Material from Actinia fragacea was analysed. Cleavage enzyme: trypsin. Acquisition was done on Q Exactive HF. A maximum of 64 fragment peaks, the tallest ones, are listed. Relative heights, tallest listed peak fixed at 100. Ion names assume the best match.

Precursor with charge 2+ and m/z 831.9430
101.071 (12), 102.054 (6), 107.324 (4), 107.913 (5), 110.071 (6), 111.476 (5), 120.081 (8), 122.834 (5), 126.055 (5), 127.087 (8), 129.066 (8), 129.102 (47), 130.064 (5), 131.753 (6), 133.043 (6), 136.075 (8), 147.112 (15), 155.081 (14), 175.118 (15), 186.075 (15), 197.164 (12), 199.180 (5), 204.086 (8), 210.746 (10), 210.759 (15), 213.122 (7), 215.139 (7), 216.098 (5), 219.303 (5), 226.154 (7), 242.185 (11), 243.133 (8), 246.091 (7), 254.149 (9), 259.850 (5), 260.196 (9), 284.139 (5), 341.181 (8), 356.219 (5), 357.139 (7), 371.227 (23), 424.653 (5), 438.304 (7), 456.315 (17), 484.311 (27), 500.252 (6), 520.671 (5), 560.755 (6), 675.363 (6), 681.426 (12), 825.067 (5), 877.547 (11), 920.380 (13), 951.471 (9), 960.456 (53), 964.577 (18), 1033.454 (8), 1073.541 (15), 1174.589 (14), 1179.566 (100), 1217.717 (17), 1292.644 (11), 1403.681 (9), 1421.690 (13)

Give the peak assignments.
147.112 y1 | 260.196 y2 | 675.363 y6 | 951.471 y8 | 1179.566 y10 | 1292.644 y11 | 1421.690 y12 | 242.185 b2 | 371.227 b3 | 484.311 b4 | 1403.681 b12 | 129.102 y1-H2O | 456.315 a4 | 356.219 internal LEI | 101.071 imm Q | 102.054 imm E | 120.081 imm F

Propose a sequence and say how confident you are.
KLEIPMFESQAEIK
Assignment confidence: 0.99

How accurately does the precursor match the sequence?
Error +1.0 ppm vs. calculated m/z 831.9422.